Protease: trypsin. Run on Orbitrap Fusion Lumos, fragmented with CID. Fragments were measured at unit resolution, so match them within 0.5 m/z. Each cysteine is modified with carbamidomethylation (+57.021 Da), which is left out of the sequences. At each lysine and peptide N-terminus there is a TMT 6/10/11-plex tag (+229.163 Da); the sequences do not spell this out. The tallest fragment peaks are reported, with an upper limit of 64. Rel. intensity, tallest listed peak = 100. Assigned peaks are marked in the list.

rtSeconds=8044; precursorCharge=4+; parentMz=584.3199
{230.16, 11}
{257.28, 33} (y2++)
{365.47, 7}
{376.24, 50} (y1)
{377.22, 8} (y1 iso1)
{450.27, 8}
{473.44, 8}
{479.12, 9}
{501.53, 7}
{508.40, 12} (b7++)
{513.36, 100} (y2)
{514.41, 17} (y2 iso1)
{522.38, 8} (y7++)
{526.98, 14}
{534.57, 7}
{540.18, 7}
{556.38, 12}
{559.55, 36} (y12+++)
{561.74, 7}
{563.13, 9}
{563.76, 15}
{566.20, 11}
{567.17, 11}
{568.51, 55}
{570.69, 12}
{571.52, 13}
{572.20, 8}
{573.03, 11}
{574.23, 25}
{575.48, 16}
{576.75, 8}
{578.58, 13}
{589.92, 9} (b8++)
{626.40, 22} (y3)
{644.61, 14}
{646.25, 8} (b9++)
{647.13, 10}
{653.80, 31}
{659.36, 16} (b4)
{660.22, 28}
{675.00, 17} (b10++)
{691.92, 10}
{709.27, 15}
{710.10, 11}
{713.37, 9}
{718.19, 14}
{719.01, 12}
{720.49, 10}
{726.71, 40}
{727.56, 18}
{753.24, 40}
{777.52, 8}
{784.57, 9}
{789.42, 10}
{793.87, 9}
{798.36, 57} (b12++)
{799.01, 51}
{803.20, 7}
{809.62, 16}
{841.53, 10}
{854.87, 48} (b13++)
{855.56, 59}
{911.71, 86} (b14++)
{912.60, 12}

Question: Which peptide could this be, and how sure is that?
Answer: QVSDRAEYLGSCLLHK
Est. probability: 99%

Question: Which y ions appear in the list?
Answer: y1, y2, y3, y7 and y12.